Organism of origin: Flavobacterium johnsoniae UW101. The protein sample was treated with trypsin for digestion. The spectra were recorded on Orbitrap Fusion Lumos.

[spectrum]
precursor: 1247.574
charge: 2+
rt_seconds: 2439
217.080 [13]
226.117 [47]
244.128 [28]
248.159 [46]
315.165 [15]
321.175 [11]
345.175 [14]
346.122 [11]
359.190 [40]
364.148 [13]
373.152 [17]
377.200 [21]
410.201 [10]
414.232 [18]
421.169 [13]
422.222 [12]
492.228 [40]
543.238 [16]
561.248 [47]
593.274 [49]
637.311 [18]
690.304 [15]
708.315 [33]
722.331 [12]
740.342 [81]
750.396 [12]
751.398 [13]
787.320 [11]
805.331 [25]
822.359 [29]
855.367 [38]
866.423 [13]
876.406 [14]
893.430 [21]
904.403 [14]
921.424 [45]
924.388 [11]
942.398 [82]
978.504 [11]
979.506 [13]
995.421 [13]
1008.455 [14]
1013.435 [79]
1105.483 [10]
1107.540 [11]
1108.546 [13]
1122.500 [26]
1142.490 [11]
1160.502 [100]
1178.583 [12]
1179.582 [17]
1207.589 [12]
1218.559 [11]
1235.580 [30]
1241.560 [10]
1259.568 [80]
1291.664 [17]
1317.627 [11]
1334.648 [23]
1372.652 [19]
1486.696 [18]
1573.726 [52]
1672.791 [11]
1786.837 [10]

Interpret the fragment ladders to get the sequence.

Precursor record: m/z 1247.574 | charge 2+ | neutral mass 2493.133 Da.

y ladder, starting at 19.018 for water plus a proton, read from the C-terminus:
y2 248.159: +229.141 = a gap that may be K + T (this step gives no order)
y3 377.200: +129.041 = E
y4 492.228: +115.028 = D
y5 593.274: +101.046 = T
y6 740.342: +147.068 = F
y7 855.367: +115.025 = D
y8 942.398: +87.031 = S
y9 1013.435: +71.037 = A
y10 1160.502: +147.067 = F
y11 1259.568: +99.066 = V
y12 1372.652: +113.084 = L/I
y13 1486.696: +114.044 = N
y14 1573.726: +87.030 = S
y15 1672.791: +99.065 = V
y16 1786.837: +114.046 = N
Remainder from the last y ion to MH+: 707.30 = a stretch of undetermined residues

Reading from the N-terminal end, the b series starts at a proton (1.007):
b2 244.128: +243.121 = a gap that may be D + K, or G + W, or R + S (this step gives no order)
b3 345.175: +101.047 = T
b5 561.248: +216.073 = a gap that may be D + T, or E + S (this step gives no order)
b6 708.315: +147.067 = F
b7 822.359: +114.044 = N
b8 921.424: +99.065 = V
b9 1008.455: +87.031 = S
b10 1122.500: +114.045 = N
b11 1235.580: +113.080 = L/I
b12 1334.648: +99.068 = V

That gives [243.121]T[216.073]FNVSNLVFASDFTDE[229.141]; these steps do not settle the rest. I and L are not distinguished.

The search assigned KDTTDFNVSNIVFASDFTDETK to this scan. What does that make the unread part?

243.121: KD, 243.122 by calculation
216.073: TD, 216.075 by calculation
229.141: TK, 229.143 by calculation
Total: 2493.155 Da calculated, 2493.133 Da from the precursor.

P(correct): 0.99
Fragment ions: internal DT at 217.080 | b2-H2O at 226.117 | b2 at 244.128 | y2 at 248.159 | internal SNI at 315.165 | b3 at 345.175 | internal TDE at 346.122 | y3-H2O at 359.190 | internal TDF at 364.148 | y3 at 377.200 | internal VSNI at 414.232 | internal FASD at 421.169 | y4 at 492.228 | b5-H2O at 543.238 | b5 at 561.248 | y5 at 593.274 | b6-H2O at 690.304 | b6 at 708.315 | y6-H2O at 722.331 | y6 at 740.342 | b7-NH3 at 805.331 | b7 at 822.359 | y7 at 855.367 | a8 at 893.430 | b8-NH3 at 904.403 | b8 at 921.424 | y8-H2O at 924.388 | y8 at 942.398 | y9-H2O at 995.421 | b9 at 1008.455 | y9 at 1013.435 | b10 at 1122.500 | y10-H2O at 1142.490 | y10 at 1160.502 | a11 at 1207.589 | b11-NH3 at 1218.559 | b11 at 1235.580 | y11-H2O at 1241.560 | y11 at 1259.568 | b12-NH3 at 1317.627 | b12 at 1334.648 | y12 at 1372.652 | y13 at 1486.696 | y14 at 1573.726 | y15 at 1672.791 | y16 at 1786.837